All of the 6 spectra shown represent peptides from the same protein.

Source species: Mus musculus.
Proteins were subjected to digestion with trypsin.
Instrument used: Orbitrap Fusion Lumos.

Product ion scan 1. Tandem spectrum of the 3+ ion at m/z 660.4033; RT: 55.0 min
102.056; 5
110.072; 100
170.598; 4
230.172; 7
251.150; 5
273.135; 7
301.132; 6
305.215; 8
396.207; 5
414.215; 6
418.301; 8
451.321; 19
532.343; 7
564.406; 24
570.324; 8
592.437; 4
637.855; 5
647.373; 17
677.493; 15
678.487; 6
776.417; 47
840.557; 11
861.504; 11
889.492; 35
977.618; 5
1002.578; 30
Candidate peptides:
* (+304.21)-LNDELLHYILK(+304.21) (prob. 99%)
Fragment ions:
- 102.06: immonium E
- 110.07: immonium H
- 251.15: internal LH
- 273.14: internal HY-CO
- 301.13: internal HY
- 305.22: whole tag
- 414.22: internal LHY
- 418.30: b1
- 451.32: y1
- 532.34: b2
- 564.41: y2
- 570.32: b7^2
- 647.37: b3
- 677.49: y3
- 776.42: b4
- 840.56: y4
- 861.50: a5
- 889.49: b5
- 977.62: y5
- 1002.58: b6

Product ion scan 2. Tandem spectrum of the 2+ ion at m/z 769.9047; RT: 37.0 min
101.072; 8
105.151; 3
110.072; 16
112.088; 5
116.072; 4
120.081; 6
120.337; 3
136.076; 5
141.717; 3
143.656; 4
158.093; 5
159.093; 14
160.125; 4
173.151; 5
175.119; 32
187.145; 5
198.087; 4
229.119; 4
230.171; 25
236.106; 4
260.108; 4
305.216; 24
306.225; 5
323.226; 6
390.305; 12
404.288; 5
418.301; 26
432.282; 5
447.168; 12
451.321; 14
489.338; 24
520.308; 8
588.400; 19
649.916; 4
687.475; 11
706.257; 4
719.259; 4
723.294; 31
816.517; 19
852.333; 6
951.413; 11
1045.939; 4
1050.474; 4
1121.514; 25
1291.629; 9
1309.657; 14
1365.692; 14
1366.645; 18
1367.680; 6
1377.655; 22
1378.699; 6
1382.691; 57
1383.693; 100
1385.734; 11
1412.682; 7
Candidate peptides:
* (+304.21)-LAVVEMQC(+57.02)ER (prob. 99%)
Fragment ions:
- 101.07: immonium Q
- 112.09: immonium R-NH3
- 158.09: y1-NH3
- 175.12: y1
- 305.22: whole tag
- 390.31: a1
- 418.30: b1
- 447.17: y3-NH3
- 489.34: b2
- 588.40: b3
- 687.48: b4
- 706.26: y5-NH3
- 723.29: y5
- 816.52: b5
- 852.33: y6
- 951.41: y7
- 1050.47: y8
- 1121.51: y9

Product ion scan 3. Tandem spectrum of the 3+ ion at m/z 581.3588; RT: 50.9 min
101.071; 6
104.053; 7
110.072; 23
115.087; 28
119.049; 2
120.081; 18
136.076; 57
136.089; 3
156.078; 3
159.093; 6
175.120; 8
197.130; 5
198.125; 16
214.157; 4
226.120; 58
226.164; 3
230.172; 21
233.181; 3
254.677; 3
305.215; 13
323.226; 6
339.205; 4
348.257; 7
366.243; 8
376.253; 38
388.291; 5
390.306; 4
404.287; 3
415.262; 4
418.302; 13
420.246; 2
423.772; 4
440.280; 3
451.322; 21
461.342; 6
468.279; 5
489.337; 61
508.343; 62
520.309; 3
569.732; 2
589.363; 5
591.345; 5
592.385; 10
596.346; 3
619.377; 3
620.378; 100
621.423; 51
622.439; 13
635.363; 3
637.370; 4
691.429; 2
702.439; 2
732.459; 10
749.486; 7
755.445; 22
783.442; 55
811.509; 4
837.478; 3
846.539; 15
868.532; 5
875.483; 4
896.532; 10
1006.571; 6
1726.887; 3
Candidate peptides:
* (+304.21)-ALMYIPQLGK(+304.21) (prob. 99%)
Fragment ions:
- 101.07: immonium Q
- 104.05: immonium M
- 136.08: immonium Y
- 198.13: internal PQ-CO
- 226.12: internal PQ
- 226.16: y1^2
- 254.68: y2^2
- 305.22: whole tag
- 339.21: internal IPQ
- 348.26: a1
- 376.25: b1
- 415.26: y5-NH3^2
- 423.77: y5^2
- 451.32: y1
- 461.34: a2
- 489.34: b2
- 508.34: y2
- 592.39: a3
- 620.38: b3
- 621.42: y3
- 732.46: y4-NH3
- 749.49: y4
- 755.45: a4
- 783.44: b4
- 846.54: y5
- 868.53: a5
- 896.53: b5

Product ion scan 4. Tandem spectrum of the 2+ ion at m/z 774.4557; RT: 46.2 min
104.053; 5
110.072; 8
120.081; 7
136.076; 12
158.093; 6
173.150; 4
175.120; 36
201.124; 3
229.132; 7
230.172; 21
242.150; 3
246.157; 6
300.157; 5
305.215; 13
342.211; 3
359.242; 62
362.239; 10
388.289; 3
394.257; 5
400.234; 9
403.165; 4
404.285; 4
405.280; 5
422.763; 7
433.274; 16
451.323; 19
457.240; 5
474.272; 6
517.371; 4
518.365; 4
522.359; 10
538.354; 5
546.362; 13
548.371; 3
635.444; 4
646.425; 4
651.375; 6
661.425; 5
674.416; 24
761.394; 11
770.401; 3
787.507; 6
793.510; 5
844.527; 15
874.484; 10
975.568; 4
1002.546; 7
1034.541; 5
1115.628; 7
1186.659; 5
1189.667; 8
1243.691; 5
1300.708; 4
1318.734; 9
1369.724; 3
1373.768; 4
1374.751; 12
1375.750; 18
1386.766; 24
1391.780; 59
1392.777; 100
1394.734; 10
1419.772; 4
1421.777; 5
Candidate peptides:
* (+304.21)-GALQLGMVDIAR (prob. 99%)
Fragment ions:
- 104.05: immonium M
- 158.09: y1-NH3
- 175.12: y1
- 229.13: y2-NH3
- 246.16: y2
- 300.16: internal DIA
- 305.22: whole tag
- 342.21: y3-NH3
- 359.24: y3
- 362.24: b1
- 403.17: internal GMVD
- 405.28: a2
- 433.27: b2
- 457.24: y4-NH3
- 474.27: y4
- 518.37: a3
- 546.36: b3
- 646.43: a4
- 674.42: b4
- 761.39: y7
- 787.51: b5
- 844.53: b6
- 874.48: y8
- 975.57: b7
- 1002.55: y9
- 1115.63: y10
- 1186.66: y11
- 1189.67: b9
- 1373.77: b11

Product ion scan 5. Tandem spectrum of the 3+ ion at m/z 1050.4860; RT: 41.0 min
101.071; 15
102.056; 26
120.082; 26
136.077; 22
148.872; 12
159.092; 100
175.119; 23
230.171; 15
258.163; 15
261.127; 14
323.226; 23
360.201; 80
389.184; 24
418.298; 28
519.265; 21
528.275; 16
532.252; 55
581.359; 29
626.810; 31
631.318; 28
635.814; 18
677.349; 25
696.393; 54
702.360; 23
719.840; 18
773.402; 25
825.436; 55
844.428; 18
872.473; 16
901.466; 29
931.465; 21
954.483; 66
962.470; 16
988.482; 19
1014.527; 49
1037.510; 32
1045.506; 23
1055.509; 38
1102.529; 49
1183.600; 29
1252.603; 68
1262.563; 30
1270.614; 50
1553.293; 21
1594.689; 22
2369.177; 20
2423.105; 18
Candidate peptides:
* (+304.21)-LYDEETQSWVSSSAC(+57.02)GGSGAAAVGDQGR (prob. 99%)
Fragment ions:
- 101.07: immonium Q
- 102.06: immonium E
- 136.08: immonium Y
- 159.09: immonium W
- 175.12: y1
- 360.20: y3
- 418.30: b1
- 532.25: y5
- 581.36: b2
- 631.32: y6
- 696.39: b3
- 702.36: y7
- 773.40: y8
- 825.44: b4
- 844.43: y9
- 901.47: y10
- 954.48: b5
- 988.48: y11
- 1037.51: b6-H2O
- 1045.51: y12
- 1055.51: b6
- 1102.53: y13
- 1183.60: b7
- 1252.60: b8-H2O
- 1262.56: y14
- 1270.61: b8
- 1594.69: y18

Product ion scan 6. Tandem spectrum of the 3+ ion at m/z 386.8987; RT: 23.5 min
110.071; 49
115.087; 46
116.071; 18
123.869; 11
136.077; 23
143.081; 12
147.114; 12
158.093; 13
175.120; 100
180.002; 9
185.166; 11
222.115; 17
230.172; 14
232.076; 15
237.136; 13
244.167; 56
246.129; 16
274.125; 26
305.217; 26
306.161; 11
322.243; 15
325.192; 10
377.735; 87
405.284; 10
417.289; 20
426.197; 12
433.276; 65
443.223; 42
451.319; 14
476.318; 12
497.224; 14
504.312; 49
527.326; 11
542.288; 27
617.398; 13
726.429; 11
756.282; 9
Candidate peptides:
* (+304.21)-QALVHMR (prob. 99%)
Fragment ions:
- 110.07: immonium H
- 158.09: y1-NH3
- 175.12: y1
- 222.12: y3^2
- 237.14: internal VH
- 305.22: whole tag
- 306.16: y2
- 405.28: a1
- 426.20: y3-NH3
- 433.28: b1
- 443.22: y3
- 476.32: a2
- 504.31: b2
- 542.29: y4
- 617.40: b3

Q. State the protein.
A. HECT domain E3 ubiquitin protein ligase 4 (Hectd4, E9Q2E4).